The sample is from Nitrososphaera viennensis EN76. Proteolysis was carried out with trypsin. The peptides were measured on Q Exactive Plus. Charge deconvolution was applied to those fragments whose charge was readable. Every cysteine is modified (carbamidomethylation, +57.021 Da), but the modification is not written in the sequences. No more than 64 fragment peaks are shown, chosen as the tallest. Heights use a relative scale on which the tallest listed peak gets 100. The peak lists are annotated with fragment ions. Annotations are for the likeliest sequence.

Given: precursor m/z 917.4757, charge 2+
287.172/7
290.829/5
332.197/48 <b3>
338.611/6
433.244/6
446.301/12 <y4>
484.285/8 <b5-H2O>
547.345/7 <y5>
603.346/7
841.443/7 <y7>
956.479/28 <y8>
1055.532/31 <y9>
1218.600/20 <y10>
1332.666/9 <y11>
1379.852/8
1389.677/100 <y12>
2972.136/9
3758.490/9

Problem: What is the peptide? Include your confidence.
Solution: LAFLGNYVDMYTSIVK
ID confidence: 99%

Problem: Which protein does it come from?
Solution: Three-Cys-motif partner protein TcmP (NVIE_009180, A0A060HHV9), residues 60 to 75.

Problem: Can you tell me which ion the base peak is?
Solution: The peak at m/z 1389.677 comes from y12, that is, the last 12 residues (GNYVDMYTSIVK), charge 1+.

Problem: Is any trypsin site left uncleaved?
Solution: No.

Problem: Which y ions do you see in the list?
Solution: y4, y5, y7, y8, y9, y10, y11 and y12.